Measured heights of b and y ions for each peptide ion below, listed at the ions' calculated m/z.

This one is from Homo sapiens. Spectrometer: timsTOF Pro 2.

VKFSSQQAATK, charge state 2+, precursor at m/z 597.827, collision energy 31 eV
MZ=228.171|INT=30 "b2";
MZ=248.160|INT=3 "y2";
MZ=319.198|INT=16 "y3";
MZ=375.239|INT=25 "b3";
MZ=390.235|INT=13 "y4";
MZ=462.271|INT=19 "b4";
MZ=518.293|INT=6 "y5";
MZ=549.303|INT=31 "b5";
MZ=646.352|INT=8 "y6";
MZ=677.362|INT=6 "b6";
MZ=733.384|INT=25 "y7";
MZ=805.420|INT=11 "b7";
MZ=820.416|INT=56 "y8";
MZ=876.457|INT=16 "b8";
MZ=947.495|INT=11 "b9";
MZ=967.484|INT=100 "y9";
MZ=1048.542|INT=8 "b10";
MZ=1095.579|INT=3 "y10"

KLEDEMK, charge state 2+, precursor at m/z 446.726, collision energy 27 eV
MZ=278.153|INT=42 "y2";
MZ=371.229|INT=15 "b3";
MZ=407.196|INT=24 "y3";
MZ=486.256|INT=15 "b4";
MZ=522.223|INT=20 "y4";
MZ=615.298|INT=20 "b5";
MZ=651.265|INT=64 "y5";
MZ=746.339|INT=20 "b6";
MZ=764.349|INT=100 "y6"

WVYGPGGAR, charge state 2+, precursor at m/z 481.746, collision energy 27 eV
MZ=286.155|INT=7 "b2";
MZ=303.178|INT=2 "y3";
MZ=360.199|INT=2 "y4";
MZ=449.218|INT=1 "b3";
MZ=457.252|INT=9 "y5";
MZ=506.240|INT=4 "b4";
MZ=514.273|INT=28 "y6";
MZ=603.293|INT=2 "b5";
MZ=660.314|INT=1 "b6";
MZ=677.337|INT=100 "y7";
MZ=717.336|INT=1 "b7";
MZ=776.405|INT=17 "y8"

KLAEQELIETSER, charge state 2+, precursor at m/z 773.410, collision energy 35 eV
MZ=391.194|INT=95 "y3";
MZ=442.266|INT=55 "b4";
MZ=492.241|INT=63 "y4";
MZ=570.325|INT=49 "b5";
MZ=621.284|INT=69 "y5";
MZ=699.367|INT=52 "b6";
MZ=734.368|INT=71 "y6";
MZ=812.451|INT=26 "b7";
MZ=847.452|INT=100 "y7";
MZ=925.535|INT=11 "b8";
MZ=976.495|INT=29 "y8";
MZ=1104.553|INT=57 "y9";
MZ=1233.596|INT=28 "y10";
MZ=1304.633|INT=25 "y11";
MZ=1417.717|INT=26 "y12"

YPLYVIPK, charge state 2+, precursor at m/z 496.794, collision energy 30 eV
MZ=244.166|INT=72 "y2";
MZ=357.250|INT=56 "y3";
MZ=374.207|INT=24 "b3";
MZ=456.318|INT=18 "y4";
MZ=537.271|INT=45 "b4";
MZ=619.381|INT=66 "y5";
MZ=636.339|INT=66 "b5";
MZ=732.465|INT=100 "y6";
MZ=829.518|INT=43 "y7"